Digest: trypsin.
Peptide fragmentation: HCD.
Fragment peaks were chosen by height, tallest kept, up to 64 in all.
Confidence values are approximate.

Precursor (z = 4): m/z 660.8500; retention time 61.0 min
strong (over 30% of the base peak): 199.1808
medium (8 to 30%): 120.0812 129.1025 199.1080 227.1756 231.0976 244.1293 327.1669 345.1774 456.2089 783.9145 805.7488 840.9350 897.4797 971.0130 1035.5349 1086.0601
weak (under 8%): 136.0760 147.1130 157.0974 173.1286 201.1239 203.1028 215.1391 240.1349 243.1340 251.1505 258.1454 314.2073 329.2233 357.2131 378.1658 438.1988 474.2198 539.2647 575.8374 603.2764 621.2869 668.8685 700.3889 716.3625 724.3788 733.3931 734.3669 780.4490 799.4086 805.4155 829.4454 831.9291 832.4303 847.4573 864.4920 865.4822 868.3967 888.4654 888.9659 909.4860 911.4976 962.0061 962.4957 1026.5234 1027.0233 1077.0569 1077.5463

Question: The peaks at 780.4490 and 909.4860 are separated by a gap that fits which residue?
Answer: A difference of 129.0370 is observed; it matches glutamate (E), residue mass 129.0426.

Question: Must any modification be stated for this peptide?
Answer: No, none.

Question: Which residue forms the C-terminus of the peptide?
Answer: It is lysine (K).

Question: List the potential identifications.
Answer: LISGVTEFLNTEGELKELKNFMK (prob. 90%)

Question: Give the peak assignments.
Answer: {"a2": 199.1808, "b2": 227.1756, "y16^2": 971.0130, "y14^2": 840.9350, "y18^2": 1086.0601, "y15^2": 897.4797, "y17^2": 1035.5349, "int(SGV)": 244.1293, "y1-H2O": 129.1025, "int(TE)": 231.0976, "immonium F": 120.0812, "y21^3+i": 805.7488, "y13^2": 783.9145, "int(SGVT)": 345.1774, "y18^3": 724.3788, "y11^2": 668.8685, "y14-NH3^2": 832.4303, "int(IS)": 201.1239, "int(TEF)": 378.1658, "y4": 539.2647, "y21^3": 805.4155, "int(TE-CO)": 203.1028, "y12^2": 733.3931, "y7": 909.4860, "b8-H2O": 829.4454, "y16-NH3^2": 962.4957, "y15-NH3^2": 888.9659, "y18-NH3^2": 1077.5463, "y17-NH3^2": 1027.0233, "y1": 147.1130, "int(ISGV)": 357.2131, "y14-H2O^2": 831.9291, "int(EL-CO)": 215.1391, "b8": 847.4573, "b7": 700.3889, "int(GV)": 157.0974, "int(KE-H2O)": 240.1349, "int(KE)": 258.1454, "int(EL)": 243.1340, "y18-H2O^2": 1077.0569, "b3": 314.2073, "int(IS-CO)": 173.1286, "y9^2": 575.8374, "y17-H2O^2": 1026.5234, "y6": 780.4490, "y15-H2O^2": 888.4654, "y16-H2O^2": 962.0061}

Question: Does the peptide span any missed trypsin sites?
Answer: 2: after K16 and K19.

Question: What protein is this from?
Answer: Thyrotropin-releasing hormone-degrading ectoenzyme (TRHDE, Q9UKU6), residues 1006 to 1028.

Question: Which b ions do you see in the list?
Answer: b2, b3, b7 and b8.